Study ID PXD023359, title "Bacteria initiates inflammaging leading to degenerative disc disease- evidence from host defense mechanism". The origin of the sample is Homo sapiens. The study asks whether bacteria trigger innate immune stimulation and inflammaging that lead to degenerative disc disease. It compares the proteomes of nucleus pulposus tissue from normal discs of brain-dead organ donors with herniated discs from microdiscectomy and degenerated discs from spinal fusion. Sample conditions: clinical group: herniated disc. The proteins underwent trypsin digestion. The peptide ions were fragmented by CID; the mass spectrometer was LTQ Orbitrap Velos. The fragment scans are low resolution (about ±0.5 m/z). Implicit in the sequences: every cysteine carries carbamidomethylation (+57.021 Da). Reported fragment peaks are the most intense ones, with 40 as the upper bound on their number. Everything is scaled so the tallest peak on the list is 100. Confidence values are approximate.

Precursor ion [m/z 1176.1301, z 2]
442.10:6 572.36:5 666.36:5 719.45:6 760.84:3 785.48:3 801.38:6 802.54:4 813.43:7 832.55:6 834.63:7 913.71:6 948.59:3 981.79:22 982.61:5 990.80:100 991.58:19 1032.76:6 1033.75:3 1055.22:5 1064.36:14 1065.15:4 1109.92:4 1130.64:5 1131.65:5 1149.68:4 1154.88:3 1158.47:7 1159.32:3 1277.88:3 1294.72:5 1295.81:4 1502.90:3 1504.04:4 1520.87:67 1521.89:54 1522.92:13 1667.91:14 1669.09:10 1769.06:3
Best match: [-17.0265]-QLFPGGTFPEDFSILFTVKPK
ID confidence: 0.90
Molecular formula: C115H167N23O30
Calculated mass: 2350.2249 Da
Share of listed intensity explained: 78%
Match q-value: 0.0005
Source protein: Collagen alpha-1(XI) chain (COL11A1, P12107)
Taxon: Homo sapiens
Neutral mass: 2350.246 Da
Assignments: {"572.36": "y5", "666.36": "b7-H2O", "719.45": "y6", "760.84": "y13++", "813.43": "b8-H2O", "832.55": "y7", "834.63": "y14++", "913.71": "y16++", "981.79": "y18-H2O++", "990.80": "y18++", "1032.76": "y9", "1033.75": "y9 iso1", "1064.36": "y19++", "1294.72": "y11", "1295.81": "y11 iso1", "1502.90": "y13-H2O", "1504.04": "y13-H2O iso1", "1520.87": "y13", "1521.89": "y13 iso1", "1667.91": "y14", "1669.09": "y14 iso1", "1769.06": "y15"}